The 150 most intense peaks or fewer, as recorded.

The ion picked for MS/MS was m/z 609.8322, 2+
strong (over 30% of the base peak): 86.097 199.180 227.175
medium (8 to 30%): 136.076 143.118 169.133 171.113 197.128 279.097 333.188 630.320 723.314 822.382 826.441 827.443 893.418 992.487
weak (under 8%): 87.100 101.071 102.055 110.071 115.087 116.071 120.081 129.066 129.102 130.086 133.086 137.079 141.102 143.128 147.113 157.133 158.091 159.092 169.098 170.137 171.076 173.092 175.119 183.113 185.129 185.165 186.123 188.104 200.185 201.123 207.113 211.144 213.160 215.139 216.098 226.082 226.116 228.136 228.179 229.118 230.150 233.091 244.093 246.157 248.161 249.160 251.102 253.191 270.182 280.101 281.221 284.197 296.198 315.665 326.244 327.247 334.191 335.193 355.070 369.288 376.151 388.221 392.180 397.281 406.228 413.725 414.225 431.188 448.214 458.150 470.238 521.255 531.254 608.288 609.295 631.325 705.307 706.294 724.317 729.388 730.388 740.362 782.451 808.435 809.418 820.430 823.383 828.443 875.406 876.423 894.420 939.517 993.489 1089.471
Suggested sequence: LIVAVN[Deamidated]SDASTK (highly likely)
Elemental formula: C52H91N13O20 | Calculated monoisotopic mass: 1217.6503 Da | Organism: Escherichia coli | Precursor neutral mass: 1217.650 Da | Stretches of unproven order: N6-S7
Matched peaks: y1 = 147.11 | y2 = 248.16 | y3 = 335.19 | y4 = 406.23 | y5 = 521.26 | y7 = 723.31 | y8 = 822.38 | y9 = 893.42 | y10 = 992.49 | b2 = 227.18 | b3 = 326.24 | b4 = 397.28 | y1-H2O = 129.10 | y1-NH3 = 130.09 | y2-H2O = 230.15 | y4-H2O = 388.22 | y7-H2O = 705.31 | y7-NH3 = 706.29 | y9-H2O = 875.41 | a2 = 199.18 | a4 = 369.29 | VA-CO internal = 143.12 | VA internal = 171.11 | IV-CO internal = 185.17 | IV internal = 213.16 | VAV internal = 270.18 | IVA internal = 284.20 | immonium L/I = 86.10 | immonium L/I isotope = 87.10 | a2 isotope = 200.19 | b2 isotope = 228.18 | b3 isotope = 327.25 | y7 isotope = 724.32 | y8 isotope = 823.38 | y9 isotope = 894.42 | y10 isotope = 993.49

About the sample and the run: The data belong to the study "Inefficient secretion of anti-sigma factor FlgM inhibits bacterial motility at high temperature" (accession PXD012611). Species of origin: Escherichia coli. The study compares the proteome and transcriptome of Escherichia coli grown at 37°C and at febrile 42°C to explain why motility drops at high temperature. Proteomes were measured by data-independent acquisition, with a project-specific spectral library built from a pooled peptide sample split into high-pH fractions. Sample conditions: run type: fraction series; material: cells; pool: peptides of all growth temperatures (37°C and 42°C); extract: high pH reversed-phase peptide fraction. The peptides result from digestion with trypsin. Recorded on Q Exactive.